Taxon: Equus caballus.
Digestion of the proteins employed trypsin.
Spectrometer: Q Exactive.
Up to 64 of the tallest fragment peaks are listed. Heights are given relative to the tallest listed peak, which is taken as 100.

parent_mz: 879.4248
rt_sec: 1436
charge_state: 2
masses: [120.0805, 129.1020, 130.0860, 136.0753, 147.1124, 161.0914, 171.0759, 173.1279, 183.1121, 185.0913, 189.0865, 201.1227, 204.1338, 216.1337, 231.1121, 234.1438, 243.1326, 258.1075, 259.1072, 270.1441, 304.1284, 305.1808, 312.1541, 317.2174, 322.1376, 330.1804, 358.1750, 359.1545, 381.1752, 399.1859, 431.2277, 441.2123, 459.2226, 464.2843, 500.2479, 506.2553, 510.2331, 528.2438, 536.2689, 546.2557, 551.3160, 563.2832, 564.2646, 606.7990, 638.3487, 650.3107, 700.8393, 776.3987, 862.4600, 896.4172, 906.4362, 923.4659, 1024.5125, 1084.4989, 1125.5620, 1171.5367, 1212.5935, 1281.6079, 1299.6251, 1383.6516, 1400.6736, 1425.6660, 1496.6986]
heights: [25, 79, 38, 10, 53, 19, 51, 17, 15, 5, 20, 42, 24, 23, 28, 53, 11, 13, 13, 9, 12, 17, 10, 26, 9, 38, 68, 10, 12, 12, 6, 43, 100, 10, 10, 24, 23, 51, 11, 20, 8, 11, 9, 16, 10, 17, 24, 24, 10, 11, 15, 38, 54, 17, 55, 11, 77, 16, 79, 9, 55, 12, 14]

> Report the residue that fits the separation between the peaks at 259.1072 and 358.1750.
The gap comes to 99.0678. The residue that fits is valine (V), residue mass 99.0684.

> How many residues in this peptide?
Residues: 17.

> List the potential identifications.
  [Gln->pyro-Glu]-QFVTSSTTFNRGGSASK	0.99

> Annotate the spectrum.
459.2226 b4
1299.6251 y13
129.1020 y1-H2O
1212.5935 y12
358.1750 b3
1400.6736 y14
1125.5620 y11
1024.5125 y10
147.1124 y1
234.1438 y2
171.0759 int TS-H2O
528.2438 b5-H2O
441.2123 b4-H2O
201.1227 int VT
923.4659 y9
330.1804 a3
130.0860 y1-NH3
231.1121 a2
120.0805 immonium F
700.8393 y14^2+
506.2553 y6
776.3987 y8
216.1337 y2-H2O
546.2557 b5
189.0865 int TS
161.0914 int TS-CO
650.3107 y13^2+
305.1808 y3
173.1279 int VT-CO
606.7990 y12^2+
1281.6079 y13-H2O
906.4362 y9-NH3
183.1121 int VT-H2O
259.1072 b2
563.2832 y11^2+
1383.6516 y14-NH3
431.2277 y5-H2O